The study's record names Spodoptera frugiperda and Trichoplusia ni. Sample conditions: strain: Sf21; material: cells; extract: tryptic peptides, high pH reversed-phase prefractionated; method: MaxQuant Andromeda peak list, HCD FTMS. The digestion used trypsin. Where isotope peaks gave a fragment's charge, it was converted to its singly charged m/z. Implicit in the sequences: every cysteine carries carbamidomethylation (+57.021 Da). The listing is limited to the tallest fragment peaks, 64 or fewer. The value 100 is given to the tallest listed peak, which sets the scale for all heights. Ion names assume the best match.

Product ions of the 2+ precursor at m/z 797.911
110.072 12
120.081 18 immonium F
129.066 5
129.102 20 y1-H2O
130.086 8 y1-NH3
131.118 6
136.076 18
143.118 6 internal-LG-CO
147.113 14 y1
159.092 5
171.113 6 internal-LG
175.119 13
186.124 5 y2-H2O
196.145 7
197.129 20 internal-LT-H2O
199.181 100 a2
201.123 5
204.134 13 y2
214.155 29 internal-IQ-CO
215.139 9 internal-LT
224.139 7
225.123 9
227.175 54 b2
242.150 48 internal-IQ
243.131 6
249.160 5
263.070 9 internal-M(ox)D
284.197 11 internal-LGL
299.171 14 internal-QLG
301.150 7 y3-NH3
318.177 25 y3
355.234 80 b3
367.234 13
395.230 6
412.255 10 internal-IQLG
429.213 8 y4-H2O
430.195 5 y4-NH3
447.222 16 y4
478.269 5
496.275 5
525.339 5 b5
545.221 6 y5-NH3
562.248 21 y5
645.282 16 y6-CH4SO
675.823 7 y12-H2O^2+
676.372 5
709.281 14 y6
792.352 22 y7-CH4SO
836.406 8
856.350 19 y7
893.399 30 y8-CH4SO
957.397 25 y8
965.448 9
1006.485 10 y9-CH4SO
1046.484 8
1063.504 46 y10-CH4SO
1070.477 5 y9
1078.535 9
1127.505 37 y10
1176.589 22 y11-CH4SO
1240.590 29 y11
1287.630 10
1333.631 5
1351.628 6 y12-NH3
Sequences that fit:
1. IIQLGLTFM(ox)DENGK - confident, 99%
Modified residues: oxidation on M9; Elemental formula: C70H115N17O23S; Bond coverage: 12 of 13; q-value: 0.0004